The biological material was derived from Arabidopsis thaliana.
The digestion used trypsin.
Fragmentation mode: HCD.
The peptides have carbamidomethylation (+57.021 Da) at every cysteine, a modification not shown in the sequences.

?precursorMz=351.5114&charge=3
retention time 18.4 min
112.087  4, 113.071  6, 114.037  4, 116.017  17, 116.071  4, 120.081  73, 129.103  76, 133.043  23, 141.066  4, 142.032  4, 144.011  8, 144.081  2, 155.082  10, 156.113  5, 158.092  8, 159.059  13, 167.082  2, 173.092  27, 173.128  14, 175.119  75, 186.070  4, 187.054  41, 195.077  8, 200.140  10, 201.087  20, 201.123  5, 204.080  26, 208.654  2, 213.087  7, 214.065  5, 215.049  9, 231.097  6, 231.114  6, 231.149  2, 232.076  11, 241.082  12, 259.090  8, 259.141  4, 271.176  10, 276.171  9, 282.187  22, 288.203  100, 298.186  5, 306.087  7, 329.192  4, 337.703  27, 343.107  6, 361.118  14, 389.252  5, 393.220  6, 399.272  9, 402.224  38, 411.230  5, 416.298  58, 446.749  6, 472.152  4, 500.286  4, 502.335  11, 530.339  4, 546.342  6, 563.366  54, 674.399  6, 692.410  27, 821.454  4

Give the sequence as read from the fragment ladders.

From precursor m/z 351.5114 and charge 3+, the neutral mass comes to 1051.512 Da.

For the y series, read from the C-terminus and start from water plus a proton (19.018):
y1 175.119: +156.101 = R
y2 288.203: +113.084 = L/I
y3 416.298: +128.095 = K
y4 563.366: +147.068 = F
y5 692.410: +129.044 = E
y6 821.454: +129.044 = E
Delta mass, final y ion to intact peptide (MH+): 231.07 = maybe A + C(+57.02); order not shown

Take a proton (1.007) as the start and read the b series from the N-terminus:
b2 232.076: +231.069 = maybe A + C(+57.02); order not shown
b3 361.118: +129.042 = E

Reading, N- to C-terminus: [gap 231.069]EEFKLR (unresolved stretches are given as masses). Each L may be isoleucine.

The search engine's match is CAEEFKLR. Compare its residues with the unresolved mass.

C(cam)A accounts for the 231.069 gap (calc. 231.068).
The whole peptide comes to 1051.512 Da, against 1051.512 measured.

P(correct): 0.99
What each peak is: y2 288.203; y1 175.119; immonium F 120.081; y3 416.298; y4 563.366; y6-18^2 402.224; internal-AE-28 173.092; y5-18^2 337.703; y5 692.410; a2 204.080; a1 133.043; y4^2 282.187; internal-AE 201.087; b3 361.118; b2 232.076; y2-17 271.176; y3-17^2 200.140; y3-17 399.272; internal-FK 276.171; y1-17 158.092; y5-18 674.399; b3-18 343.107; y7^2 446.749; y4-17 546.342; y6^2 411.230; internal-FKL 389.252; b2-18 214.065; b4-18 472.152; immonium R-17 112.087; y6 821.454; y3^2 208.654